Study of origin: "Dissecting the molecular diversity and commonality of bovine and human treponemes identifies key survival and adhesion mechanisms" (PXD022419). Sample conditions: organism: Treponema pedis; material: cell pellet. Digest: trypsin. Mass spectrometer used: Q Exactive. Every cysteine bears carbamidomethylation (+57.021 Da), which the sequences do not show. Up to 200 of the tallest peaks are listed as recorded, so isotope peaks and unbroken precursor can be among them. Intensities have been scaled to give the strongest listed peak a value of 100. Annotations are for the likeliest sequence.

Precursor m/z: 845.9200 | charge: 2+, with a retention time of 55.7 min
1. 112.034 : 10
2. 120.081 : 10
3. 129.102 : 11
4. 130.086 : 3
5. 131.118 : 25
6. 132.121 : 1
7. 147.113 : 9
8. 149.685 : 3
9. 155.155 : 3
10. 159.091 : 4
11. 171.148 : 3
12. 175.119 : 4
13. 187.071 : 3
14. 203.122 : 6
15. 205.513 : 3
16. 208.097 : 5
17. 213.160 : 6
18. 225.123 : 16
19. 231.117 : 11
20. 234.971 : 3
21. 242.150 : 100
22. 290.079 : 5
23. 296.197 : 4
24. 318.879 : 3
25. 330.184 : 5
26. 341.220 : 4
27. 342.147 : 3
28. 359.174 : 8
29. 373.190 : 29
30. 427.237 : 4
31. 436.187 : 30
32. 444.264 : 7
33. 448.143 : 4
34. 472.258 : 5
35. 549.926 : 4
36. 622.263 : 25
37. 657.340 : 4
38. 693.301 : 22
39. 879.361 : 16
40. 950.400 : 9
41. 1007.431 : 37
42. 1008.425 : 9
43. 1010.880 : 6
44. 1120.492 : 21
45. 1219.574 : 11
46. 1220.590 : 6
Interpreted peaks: 129.102 [y1-H2O] | 130.086 [y1-NH3] | 147.113 [y1] | 159.091 [imm(W)] | 187.071 [internal-GE] | 203.122 [internal-MV-CO] | 213.160 [internal-VL] | 225.123 [b2-NH3] | 231.117 [internal-MV] | 242.150 [b2] | 290.079 [internal-CE] | 330.184 [internal-MVV] | 341.220 [internal-VLGA] | 359.174 [internal-QMV] | 373.190 [b3] | 436.187 [y3] | 444.264 [a4] | 472.258 [b4] | 622.263 [y4] | 693.301 [y5] | 879.361 [y7] | 950.400 [y8] | 1007.431 [y9] | 1120.492 [y10] | 1219.574 [y11]
Best match: LQMVVLGAGEAWCEK
Assignment confidence: near certain, 99%
Close rivals: none
PTMs: only the fixed ones; Molecular formula: C74H119N19O22S2; Theoretical neutral mass: 1689.8218 Da; Precursor mass error: +2.1 ppm; Bonds covered: 11 of 14; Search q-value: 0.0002; Measured neutral mass: 1689.825 Da; Order not fixed by the main ion series: L1-Q2, G9-E10, C13-E14